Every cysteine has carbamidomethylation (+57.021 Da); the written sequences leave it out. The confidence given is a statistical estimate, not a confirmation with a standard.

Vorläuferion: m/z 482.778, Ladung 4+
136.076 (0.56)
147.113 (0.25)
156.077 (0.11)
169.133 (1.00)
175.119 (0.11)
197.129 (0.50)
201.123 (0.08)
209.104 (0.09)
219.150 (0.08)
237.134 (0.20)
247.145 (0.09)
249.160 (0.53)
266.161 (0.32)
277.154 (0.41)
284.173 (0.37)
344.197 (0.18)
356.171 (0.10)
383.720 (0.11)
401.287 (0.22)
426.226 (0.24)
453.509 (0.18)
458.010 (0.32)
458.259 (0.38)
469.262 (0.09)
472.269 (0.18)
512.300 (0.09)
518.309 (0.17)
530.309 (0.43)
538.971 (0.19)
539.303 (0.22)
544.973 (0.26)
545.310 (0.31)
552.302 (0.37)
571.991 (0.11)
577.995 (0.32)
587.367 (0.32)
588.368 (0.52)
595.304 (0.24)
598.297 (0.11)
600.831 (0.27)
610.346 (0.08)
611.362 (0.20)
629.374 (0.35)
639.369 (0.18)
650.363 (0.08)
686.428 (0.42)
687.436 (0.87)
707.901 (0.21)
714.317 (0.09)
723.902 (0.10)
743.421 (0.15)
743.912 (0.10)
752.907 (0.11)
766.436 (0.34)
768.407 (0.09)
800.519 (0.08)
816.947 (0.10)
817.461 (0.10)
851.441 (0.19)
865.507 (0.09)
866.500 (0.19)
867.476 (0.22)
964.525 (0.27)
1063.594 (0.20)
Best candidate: VPVFAHLEGIVHVFVHK
ID confidence: 0.99
Elemental formula: C94H142N24O20
Calculated monoisotopic mass: 1927.0832 Da
Bonds covered: 13 of 16
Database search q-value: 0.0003
Order taken from the database: L7-E8, G9-I10, F14-V15
Annotation: 147.113 (y1); 169.133 (a2); 197.129 (b2); 266.161 (y2-H2O); 284.173 (y2); 344.197 (internal PVF); 356.171 (internal FAH); 383.720 (y6++); 458.010 (y16++++); 458.259 (y16++++ 13C); 472.269 (y12+++); 512.300 (y4-H2O); 518.309 (y9++); 530.309 (y4); 544.973 (y14+++); 545.310 (y14+++ 13C); 577.995 (y15+++); 610.346 (y16+++); 629.374 (y5); 639.369 (y11++); 650.363 (b12++); 707.901 (y12++); 743.421 (y13++); 766.436 (y6); 816.947 (y14++); 865.507 (y7); 1063.594 (b10)

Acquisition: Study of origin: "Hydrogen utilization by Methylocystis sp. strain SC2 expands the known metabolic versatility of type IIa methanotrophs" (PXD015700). In terms of species, the sample is from Methylocystis hydrogenophila. The study tests whether the type IIa methanotroph Methylocystis sp. strain SC2 can use hydrogen together with methane to raise biomass and protein yield. Cultures were grown at different CH4/O2 ratios with or without added H2, and their proteomes were compared by label-free proteomics. The protease here was trypsin. Spectra from Q Exactive.